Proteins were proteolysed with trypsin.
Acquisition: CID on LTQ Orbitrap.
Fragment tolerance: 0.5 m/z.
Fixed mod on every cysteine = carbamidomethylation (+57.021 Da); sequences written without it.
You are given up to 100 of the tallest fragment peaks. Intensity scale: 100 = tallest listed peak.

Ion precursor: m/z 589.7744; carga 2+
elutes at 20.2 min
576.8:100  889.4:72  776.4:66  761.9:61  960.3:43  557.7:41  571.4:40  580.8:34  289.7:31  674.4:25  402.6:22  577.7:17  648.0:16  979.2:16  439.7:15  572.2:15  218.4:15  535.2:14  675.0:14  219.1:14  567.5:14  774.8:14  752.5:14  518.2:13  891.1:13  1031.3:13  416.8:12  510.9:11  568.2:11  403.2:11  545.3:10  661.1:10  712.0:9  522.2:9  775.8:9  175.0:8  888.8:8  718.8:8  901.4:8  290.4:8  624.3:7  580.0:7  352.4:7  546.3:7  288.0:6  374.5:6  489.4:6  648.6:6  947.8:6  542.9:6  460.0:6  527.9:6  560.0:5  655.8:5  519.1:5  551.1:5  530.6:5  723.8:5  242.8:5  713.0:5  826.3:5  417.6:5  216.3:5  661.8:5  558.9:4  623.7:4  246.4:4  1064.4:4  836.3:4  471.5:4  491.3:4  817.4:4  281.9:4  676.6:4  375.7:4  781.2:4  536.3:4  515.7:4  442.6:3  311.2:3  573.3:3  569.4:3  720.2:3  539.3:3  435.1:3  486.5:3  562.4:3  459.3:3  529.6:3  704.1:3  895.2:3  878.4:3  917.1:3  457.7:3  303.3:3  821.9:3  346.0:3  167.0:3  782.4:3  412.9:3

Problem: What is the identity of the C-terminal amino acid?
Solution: Arginine, symbol R.

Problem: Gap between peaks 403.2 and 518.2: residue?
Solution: Gap of 115.0 observed, consistent with residue mass 115.0 for aspartate (D).

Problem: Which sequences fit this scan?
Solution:
1. M[+15.9949]AALDDEELR [confident]

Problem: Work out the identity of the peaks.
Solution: 889.4 = y(7), 776.4 = y(6), 960.3 = y(8), 580.8 = p-H2O 2+, 219.1 = b(2), 518.2 = b(5), 891.1 = b(8), 1031.3 = y(9), 403.2 = b(4), 661.1 = y(5), 175.0 = y(1), 288.0 = y(2), 519.1 = b(5) iso1

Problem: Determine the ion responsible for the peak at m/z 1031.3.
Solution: Peak at m/z 1031.3, assigned y(9): the last 9 residues (AALDDEELR), charge 1+.

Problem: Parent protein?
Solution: Protein translocase subunit SecA (secA, A0A2T5IMH3), residues 33 to 42.

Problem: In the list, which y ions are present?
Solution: y1, y2, y5, y6, y7, y8 and y9.

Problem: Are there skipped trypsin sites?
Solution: None.